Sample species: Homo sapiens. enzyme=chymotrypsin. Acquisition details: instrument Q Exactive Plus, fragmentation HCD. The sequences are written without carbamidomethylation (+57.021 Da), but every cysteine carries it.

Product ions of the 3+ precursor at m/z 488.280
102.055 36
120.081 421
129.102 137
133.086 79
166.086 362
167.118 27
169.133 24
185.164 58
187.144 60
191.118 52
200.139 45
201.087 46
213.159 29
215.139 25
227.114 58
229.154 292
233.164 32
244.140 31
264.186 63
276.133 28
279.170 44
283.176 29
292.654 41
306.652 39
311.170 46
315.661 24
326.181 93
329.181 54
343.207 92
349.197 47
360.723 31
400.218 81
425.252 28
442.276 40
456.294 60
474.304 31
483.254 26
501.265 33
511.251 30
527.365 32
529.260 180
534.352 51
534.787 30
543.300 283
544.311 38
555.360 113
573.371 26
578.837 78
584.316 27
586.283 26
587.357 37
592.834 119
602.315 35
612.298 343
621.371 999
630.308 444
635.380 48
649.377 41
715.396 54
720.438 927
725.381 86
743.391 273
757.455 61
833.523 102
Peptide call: KAEAETLVSRVLF
P(correct): 0.99
Modifications: none; Elemental formula: C66H111N17O20; Calculated monoisotopic mass: 1461.8191 Da; Neutral mass: 1461.818 Da; Order not shown by the fragments: K1-A2, S9-R10
Explained peaks:
* 166.086 = y1
* 279.170 = y2
* 621.371 = y5
* 720.438 = y6
* 360.723 = y6^2
* 833.523 = y7
* 200.139 = b2
* 329.181 = b3
* 400.218 = b4
* 529.260 = b5
* 630.308 = b6
* 315.661 = b6^2
* 743.391 = b7
* 543.300 = b10^2
* 592.834 = b11^2
* 649.377 = b12^2
* 311.170 = b3-H2O
* 511.251 = b5-H2O
* 612.298 = b6-H2O
* 306.652 = b6-H2O^2
* 725.381 = b7-H2O
* 534.787 = b10-NH3^2
* 584.316 = b11-NH3^2
* 501.265 = a5
* 602.315 = a6
* 715.396 = a7
* 185.164 = int(LV-CO)
* 187.144 = int(TL-CO)
* 201.087 = int(AE)
* 213.159 = int(LV)
* 215.139 = int(TL)
* 244.140 = int(SR)
* 343.207 = int(VSR)
* 442.276 = int(VSRV)
* 456.294 = int(LVSR)
* 102.055 = immonium E
* 120.081 = immonium F